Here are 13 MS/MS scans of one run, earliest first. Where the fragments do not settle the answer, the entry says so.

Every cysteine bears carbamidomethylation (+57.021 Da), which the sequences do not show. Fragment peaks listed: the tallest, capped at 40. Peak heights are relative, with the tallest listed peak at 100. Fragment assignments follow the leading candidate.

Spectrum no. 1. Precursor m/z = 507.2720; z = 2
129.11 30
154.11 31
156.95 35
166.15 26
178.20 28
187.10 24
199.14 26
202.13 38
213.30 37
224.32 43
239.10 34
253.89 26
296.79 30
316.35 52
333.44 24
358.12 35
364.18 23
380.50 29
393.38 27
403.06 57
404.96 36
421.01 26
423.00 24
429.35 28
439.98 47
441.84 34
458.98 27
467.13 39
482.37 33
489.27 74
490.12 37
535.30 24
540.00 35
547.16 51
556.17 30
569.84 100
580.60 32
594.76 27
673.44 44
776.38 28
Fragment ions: -
Candidate sequences: no peptide assigned
Neutral mass: 1012.529 Da

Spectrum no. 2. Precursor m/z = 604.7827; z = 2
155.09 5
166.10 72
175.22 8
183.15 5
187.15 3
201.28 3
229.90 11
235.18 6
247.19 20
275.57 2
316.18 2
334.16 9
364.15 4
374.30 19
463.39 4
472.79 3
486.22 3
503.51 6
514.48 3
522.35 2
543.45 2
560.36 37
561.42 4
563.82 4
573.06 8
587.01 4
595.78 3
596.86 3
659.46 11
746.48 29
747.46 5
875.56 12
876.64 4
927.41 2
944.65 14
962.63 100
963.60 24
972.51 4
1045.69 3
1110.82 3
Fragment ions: -
Candidate sequences: no confident match
Neutral mass: 1207.551 Da

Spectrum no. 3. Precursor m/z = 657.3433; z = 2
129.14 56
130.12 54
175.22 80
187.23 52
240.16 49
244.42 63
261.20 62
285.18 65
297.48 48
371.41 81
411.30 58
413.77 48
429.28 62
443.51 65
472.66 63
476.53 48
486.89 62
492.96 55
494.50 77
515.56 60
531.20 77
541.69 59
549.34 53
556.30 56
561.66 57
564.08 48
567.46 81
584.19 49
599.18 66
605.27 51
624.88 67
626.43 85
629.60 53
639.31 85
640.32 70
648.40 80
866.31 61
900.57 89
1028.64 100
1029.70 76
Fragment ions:
ion	m/z
y1 +R	175.22
y3 +PV	371.41
y5 +GQ	556.30
y8 +TDQ	900.57
b2 +SV	187.23
b5 +QVT	515.56
prec-H2O^2+	648.40
Candidate sequences:
* SVQVTDQGQPVR (confidence 60%)
Neutral mass: 1312.672 Da

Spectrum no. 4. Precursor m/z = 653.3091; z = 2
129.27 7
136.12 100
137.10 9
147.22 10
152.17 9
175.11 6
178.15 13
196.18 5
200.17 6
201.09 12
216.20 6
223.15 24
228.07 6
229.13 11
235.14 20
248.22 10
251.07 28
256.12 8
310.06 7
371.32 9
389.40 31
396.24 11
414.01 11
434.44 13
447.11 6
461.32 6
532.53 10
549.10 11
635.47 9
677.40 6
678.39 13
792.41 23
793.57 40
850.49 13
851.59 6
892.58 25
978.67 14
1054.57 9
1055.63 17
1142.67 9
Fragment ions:
ion	m/z
y1 +R	175.11
y4 +TLC	549.10
y5 +E	678.39
y6 +D	793.57
y7 +G	850.49
y8 +Q	978.67
b2 +EV	229.13
b3-H2O	310.06
a2	201.09
y7 M+1	851.59
Candidate sequences:
* EVVQGDETLCR (confidence 99%)
Modifications: only the fixed ones; Formula: C52H88N16O21S; Precursor mass error: +0.4 ppm; Intensity explained: 23%; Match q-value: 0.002; Protein: Formylmethanofuran dehydrogenase (DR_A0267, Q9RYP3); Protein positions: 177-187; Neutral mass: 1304.604 Da; Stretches of unproven order: E1-V2, T8-C10

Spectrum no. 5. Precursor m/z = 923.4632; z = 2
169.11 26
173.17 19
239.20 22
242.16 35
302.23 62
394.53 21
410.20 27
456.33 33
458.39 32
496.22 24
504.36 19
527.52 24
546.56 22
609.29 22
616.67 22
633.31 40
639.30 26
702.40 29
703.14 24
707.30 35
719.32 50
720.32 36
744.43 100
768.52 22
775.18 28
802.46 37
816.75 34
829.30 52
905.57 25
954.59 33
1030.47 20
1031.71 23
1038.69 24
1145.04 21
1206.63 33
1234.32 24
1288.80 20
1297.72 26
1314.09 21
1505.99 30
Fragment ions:
ion	m/z
y7	744.43
y10 +ESA	1031.71
y15	1505.99
b3 +AVA	242.16
b5 +VD	456.33
Candidate sequences:
* AVAVDTSGNESAPATQTVK (confidence 85%)
Modifications: none; Formula: C76H128N22O31; Precursor mass error: +0.1 ppm; Intensity explained: 18%; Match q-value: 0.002; Protein: Uncharacterized protein (DR_2517, Q9RRH4); Protein positions: 99-117; Neutral mass: 1844.912 Da; Stretches of unproven order: A1-A3, T6-N9, E10-A12, P13-K19

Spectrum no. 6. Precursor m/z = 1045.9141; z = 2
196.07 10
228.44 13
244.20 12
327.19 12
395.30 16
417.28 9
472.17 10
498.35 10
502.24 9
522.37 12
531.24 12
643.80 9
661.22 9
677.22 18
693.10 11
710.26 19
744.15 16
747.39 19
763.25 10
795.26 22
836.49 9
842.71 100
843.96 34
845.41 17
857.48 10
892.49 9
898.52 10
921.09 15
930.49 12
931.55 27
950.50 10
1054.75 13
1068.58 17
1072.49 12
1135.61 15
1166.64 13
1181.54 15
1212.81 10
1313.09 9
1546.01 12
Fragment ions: -
Candidate sequences: no peptide assigned
Neutral mass: 2089.814 Da

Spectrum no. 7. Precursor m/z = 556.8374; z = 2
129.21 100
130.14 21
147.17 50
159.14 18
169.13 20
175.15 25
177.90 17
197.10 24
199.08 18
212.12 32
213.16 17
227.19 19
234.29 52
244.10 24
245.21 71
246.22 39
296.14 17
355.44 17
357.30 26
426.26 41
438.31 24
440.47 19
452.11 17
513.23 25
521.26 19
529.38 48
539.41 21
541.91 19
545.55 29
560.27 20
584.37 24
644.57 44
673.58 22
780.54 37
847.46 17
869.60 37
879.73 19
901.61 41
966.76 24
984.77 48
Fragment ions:
ion	m/z
y1 +K	147.17
y2 +P	244.10
y10	984.77
b5	513.23
b9	869.60
b10 +P	966.76
y1-H2O	129.21
y2-NH3	227.19
b3-NH3	296.14
Candidate sequences:
* KLAAELGVSPK (confidence 60%)
* GWLRPISRK (confidence 5%)
Neutral mass: 1111.660 Da

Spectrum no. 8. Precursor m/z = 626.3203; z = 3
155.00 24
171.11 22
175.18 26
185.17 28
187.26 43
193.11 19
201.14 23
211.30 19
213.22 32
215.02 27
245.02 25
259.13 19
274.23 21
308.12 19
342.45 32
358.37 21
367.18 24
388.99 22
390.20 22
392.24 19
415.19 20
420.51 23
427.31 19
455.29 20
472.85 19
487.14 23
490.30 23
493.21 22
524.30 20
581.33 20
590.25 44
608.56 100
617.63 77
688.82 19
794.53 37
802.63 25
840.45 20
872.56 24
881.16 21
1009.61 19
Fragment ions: -
Candidate sequences: unassigned
Neutral mass: 1875.939 Da

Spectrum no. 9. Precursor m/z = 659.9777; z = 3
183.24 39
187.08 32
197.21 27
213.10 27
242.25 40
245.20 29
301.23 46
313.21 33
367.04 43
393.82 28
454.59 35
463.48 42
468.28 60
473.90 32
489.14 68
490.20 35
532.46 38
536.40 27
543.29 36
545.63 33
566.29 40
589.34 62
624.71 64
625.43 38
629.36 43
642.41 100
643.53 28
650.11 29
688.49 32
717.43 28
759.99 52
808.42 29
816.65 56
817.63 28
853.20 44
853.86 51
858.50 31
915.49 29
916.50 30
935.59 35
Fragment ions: -
Candidate sequences: not identified
Neutral mass: 1976.911 Da

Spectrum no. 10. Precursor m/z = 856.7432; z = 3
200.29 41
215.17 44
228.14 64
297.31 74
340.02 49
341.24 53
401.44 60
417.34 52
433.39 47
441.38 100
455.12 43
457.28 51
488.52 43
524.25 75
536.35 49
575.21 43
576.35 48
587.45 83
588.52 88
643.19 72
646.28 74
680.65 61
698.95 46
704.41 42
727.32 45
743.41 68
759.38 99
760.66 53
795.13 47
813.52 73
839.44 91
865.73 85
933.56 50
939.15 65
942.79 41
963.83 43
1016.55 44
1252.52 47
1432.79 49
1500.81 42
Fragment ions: -
Candidate sequences: unknown
Neutral mass: 2567.208 Da

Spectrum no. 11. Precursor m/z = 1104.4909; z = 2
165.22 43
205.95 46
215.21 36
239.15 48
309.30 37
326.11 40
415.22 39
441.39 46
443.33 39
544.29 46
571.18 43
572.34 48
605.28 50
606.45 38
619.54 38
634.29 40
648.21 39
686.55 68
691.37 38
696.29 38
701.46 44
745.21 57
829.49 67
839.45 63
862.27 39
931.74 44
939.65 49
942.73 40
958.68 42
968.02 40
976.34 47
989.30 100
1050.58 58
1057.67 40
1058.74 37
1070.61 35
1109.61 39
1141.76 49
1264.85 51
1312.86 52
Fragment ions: -
Candidate sequences: no reliable match
Neutral mass: 2206.967 Da

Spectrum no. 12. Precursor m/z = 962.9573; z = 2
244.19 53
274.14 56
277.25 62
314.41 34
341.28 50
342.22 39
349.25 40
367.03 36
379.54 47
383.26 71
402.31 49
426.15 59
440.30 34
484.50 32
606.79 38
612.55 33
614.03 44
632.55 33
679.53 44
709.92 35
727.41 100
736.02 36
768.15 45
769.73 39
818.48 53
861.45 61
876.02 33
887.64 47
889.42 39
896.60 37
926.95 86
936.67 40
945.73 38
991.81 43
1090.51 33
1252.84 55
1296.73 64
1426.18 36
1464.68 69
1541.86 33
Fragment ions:
ion	m/z
y6	818.48
y10	1252.84
y12 +PD	1464.68
y15^2+ +ELA	889.42
b2 +FE	277.25
Candidate sequences:
* FELAPDGTFEEISQWR (confidence 80%)
Neutral mass: 1923.900 Da

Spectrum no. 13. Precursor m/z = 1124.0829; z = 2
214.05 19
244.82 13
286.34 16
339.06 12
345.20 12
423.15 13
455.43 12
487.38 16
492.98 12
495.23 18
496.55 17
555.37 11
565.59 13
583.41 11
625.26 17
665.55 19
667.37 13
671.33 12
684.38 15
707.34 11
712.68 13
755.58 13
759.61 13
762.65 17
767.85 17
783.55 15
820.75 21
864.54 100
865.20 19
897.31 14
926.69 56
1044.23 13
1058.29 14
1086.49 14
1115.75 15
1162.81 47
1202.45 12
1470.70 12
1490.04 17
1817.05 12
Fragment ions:
ion	m/z
y3 +VAR	345.20
y6 +NTF	707.34
y7 +I	820.75
y11	1162.81
b3 +TAI	286.34
b7-H2O	665.55
Candidate sequences:
* TAIANDPSSEVTAGLINTFVAR (confidence 60%)
Neutral mass: 2246.151 Da

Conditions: Digestion protease: trypsin. MS/MS fragmentation: HCD. Low-resolution MS/MS; allow 0.5 m/z on fragment masses.